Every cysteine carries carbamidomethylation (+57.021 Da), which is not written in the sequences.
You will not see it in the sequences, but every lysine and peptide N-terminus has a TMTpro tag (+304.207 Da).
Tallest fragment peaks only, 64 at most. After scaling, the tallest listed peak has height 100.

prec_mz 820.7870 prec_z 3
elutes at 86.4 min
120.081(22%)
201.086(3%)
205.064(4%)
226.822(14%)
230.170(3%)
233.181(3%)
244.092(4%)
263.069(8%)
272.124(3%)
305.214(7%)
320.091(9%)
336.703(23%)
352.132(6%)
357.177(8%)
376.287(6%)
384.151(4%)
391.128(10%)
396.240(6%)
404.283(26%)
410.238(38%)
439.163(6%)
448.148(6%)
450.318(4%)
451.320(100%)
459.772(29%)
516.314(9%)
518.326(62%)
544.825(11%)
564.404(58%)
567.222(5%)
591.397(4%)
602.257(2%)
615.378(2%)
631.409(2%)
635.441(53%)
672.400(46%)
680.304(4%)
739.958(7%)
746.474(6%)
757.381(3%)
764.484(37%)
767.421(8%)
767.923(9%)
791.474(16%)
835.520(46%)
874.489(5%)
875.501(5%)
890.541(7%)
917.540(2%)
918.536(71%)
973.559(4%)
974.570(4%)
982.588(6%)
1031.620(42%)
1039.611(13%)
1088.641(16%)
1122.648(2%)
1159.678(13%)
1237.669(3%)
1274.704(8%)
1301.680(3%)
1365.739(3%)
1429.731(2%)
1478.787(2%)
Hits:
- VNPGFVLGADM[Oxidation]GFAEAIK: 0.99
Modified residues: oxidation on M11 | Molecular formula: C100[13C]14H180N22[15N]4O31S | Theoretical neutral mass: 2459.3380 Da | Intensity explained: 75% | Cleavages seen: 16 of 17 | Species: Bdellovibrio bacteriovorus | Residues whose order the peaks leave open: F5-V6
Fragment assignments: 451.320 (y1 +K), 564.404 (y2 +I), 635.441 (y3 +A), 764.484 (y4 +E), 835.520 (y5 +A), 982.588 (y6 +F), 1039.611 (y7 +G), 1301.680 (y9 +DM[Oxidation]), 1429.731 (y11 +GA), 404.283 (b1 +V), 518.326 (b2 +N), 615.378 (b3 +P), 672.400 (b4 +G), 918.536 (b6 +FV), 1031.620 (b7 +L), 1088.641 (b8 +G), 1159.678 (b9 +A), 1274.704 (b10 +D), 746.474 (y4-H2O), 1122.648 (y8-CH4SO), 1237.669 (y9-CH4SO), 1365.739 (y11-CH4SO), 376.287 (a1), 890.541 (a6), 201.086 (internal-AE), 205.064 (internal-M[Oxidation]G), 244.092 (internal-GAD), 263.069 (internal-DM[Oxidation]), 272.124 (internal-AEA), 320.091 (internal-DM[Oxidation]G), 352.132 (internal-M[Oxidation]GF), 357.177 (internal-LGAD), 391.128 (internal-GADM[Oxidation]), 120.081 (immonium F), 305.214 (whole tag)

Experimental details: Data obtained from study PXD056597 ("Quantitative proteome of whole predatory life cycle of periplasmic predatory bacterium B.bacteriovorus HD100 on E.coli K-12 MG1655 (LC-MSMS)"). Sampled organism(s): Bdellovibrio bacteriovorus HD100. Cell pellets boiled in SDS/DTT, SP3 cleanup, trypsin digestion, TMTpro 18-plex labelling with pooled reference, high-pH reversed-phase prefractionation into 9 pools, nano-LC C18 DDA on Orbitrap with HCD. Conditions of this sample: strain: HD100 and K-12 MG1655; material: cell pellet; genotype: wild type; medium: Ca/HEPES buffer. The proteins had been digested by trypsin. MS/MS acquired on Orbitrap Fusion Lumos.